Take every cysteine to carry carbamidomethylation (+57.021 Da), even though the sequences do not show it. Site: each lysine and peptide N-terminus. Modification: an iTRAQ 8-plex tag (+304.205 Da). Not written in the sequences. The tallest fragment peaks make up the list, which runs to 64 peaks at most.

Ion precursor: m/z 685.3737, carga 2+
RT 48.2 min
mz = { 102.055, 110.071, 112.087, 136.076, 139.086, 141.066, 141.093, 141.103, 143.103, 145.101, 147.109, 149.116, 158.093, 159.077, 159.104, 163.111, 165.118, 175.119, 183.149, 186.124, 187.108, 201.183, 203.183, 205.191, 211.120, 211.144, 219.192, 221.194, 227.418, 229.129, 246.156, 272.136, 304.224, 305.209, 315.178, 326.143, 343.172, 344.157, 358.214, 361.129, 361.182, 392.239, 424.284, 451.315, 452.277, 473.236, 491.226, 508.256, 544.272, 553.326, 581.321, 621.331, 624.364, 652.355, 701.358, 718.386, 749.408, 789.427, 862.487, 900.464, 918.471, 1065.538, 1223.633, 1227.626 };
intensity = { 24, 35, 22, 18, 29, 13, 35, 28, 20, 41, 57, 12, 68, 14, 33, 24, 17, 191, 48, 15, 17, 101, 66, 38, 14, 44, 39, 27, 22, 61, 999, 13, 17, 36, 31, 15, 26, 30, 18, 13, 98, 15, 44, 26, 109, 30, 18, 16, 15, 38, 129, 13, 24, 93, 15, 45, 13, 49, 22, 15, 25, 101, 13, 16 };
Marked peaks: 175.119: y1 +R, 246.156: y2 +A, 361.182: y3 +N[Deamidated], 508.256: y4 +F, 621.331: y5 +L, 718.386: y6 +P, 789.427: y7 +A, 918.471: y8 +E, 452.277: b1 +F, 581.321: b2 +E, 652.355: b3 +A, 749.408: b4 +P, 862.487: b5 +L, 158.093: y1-NH3, 229.129: y2-NH3, 343.172: y3-H2O, 344.157: y3-NH3, 491.226: y4-NH3, 701.358: y6-NH3, 900.464: y8-H2O, 424.284: a1, 553.326: a2, 624.364: a3, 183.149: internal PL-CO, 211.144: internal PL, 358.214: internal PLF, 473.236: internal PLFN[Deamidated], 544.272: internal PLFN[Deamidated]A, 102.055: immonium E, 112.087: immonium R-NH3, 305.209: whole tag
Interpretation: FEAPLFN[Deamidated]AR (0.99)
Modified residues: deamidation on N7; Chemical formula: C57[13C]7H96N15[15N]O17; Calculated monoisotopic mass: 1368.7345 Da; Precursor mass error: -1.2 ppm; Explained intensity: 71%; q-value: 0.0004; Stretches of unproven order: none

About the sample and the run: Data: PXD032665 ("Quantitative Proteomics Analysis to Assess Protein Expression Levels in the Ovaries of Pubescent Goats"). Organism of origin: Capra hircus. The proteins underwent trypsin digestion. Spectra from Q Exactive HF.